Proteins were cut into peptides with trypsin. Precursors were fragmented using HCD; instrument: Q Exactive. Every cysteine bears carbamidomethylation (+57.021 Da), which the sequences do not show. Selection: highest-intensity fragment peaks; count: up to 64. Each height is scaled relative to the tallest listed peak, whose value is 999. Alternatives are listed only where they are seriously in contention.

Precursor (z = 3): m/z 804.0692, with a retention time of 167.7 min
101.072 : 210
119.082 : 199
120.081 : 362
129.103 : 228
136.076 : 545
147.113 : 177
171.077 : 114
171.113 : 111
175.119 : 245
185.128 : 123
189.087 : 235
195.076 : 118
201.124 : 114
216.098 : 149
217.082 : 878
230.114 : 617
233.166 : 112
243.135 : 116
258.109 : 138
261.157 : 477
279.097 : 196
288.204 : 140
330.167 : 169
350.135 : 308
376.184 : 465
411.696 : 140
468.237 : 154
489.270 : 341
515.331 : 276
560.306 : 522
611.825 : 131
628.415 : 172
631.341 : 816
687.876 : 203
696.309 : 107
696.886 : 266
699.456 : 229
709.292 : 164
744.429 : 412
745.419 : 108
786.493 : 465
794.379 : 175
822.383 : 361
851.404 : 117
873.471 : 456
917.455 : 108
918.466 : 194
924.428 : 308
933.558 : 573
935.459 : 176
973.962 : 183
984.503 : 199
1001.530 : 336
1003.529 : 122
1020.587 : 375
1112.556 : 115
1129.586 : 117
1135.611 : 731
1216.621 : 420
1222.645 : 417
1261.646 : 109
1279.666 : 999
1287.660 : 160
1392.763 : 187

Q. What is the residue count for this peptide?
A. Residue count: 22.

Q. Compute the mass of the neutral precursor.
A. 2409.186 Da, the result of (m/z minus 1.00728) times 3.

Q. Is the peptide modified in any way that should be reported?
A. No, nothing to report.

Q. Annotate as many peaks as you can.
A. 101.072 [Imm-Q], 120.081 [Imm-F], 129.103 [y1-H2O], 147.113 [y1], 230.114 [b2], 261.157 [y2], 376.184 [y3], 489.270 [y4], 560.306 [y5], 631.341 [y6], 744.429 [y7], 822.383 [b7], 873.471 [y8], 917.455 [b8-H2O], 984.503 [y9-NH3], 1001.530 [y9], 1112.556 [y10-NH3], 1129.586 [y10], 1216.621 [y11], 1287.660 [y12]

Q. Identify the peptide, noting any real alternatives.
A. TQMNSFLLSTASQQEIAALDNK
Estimated confidence: 99%

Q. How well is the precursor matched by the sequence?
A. Calc. m/z 804.0688, error +0.5 ppm.